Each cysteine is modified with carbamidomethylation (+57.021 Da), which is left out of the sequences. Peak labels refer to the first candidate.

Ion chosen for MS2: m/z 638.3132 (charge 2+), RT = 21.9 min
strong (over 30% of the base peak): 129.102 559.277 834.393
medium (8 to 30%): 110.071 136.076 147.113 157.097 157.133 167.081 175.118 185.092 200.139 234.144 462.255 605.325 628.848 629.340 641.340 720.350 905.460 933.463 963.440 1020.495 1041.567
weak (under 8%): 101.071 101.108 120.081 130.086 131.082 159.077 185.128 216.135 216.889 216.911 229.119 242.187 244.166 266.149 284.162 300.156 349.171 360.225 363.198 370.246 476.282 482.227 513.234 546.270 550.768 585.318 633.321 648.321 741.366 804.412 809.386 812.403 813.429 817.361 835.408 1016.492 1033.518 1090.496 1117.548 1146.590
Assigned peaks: 175.118 y1 | 363.198 y3 | 476.282 y4 | 605.325 y5 | 720.350 y6 | 834.393 y7 | 933.463 y8 | 1020.495 y9 | 1117.548 y10 | 559.277 y10++ | 159.077 b2 | 817.361 y7-NH3 | 550.768 y10-NH3++ | 131.082 a2 | 266.149 internal-PSV-H2O | 284.162 internal-PSV
ID: ASPSVNDELTSR
Chance of being right: 99%
PTMs: none
Calculated monoisotopic mass: 1274.6103 Da
Error: +1.2 ppm
Intensity explained: 33%
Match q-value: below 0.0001
From protein: Uncharacterized protein (QR46_0932, A0A132NYA0)
Position in protein: 111-122
Taxon: Giardia duodenalis
Observed mass: 1274.612 Da
Stretches of unproven order: A1-S2, T10-S11
Probably co-isolated: KLQTGVADLDSK [z=2] - 147.113 y1 | 234.144 y2 | 242.187 b2 | 349.171 y3 | 370.246 b3 | 462.255 y4 | 648.321 y6 | 804.412 y8 | 905.460 y9 | 1033.518 y10

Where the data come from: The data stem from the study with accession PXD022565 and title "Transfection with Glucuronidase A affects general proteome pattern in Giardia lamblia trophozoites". The analysed material came from Giardia duodenalis assemblage B. Conditions of this sample: strain: WBC6; material: trophozoites; genotype: wild type (untransfected); medium: modified TYI-S-33. Protease used: trypsin. Spectra from Q Exactive HF, fragmentation method HCD.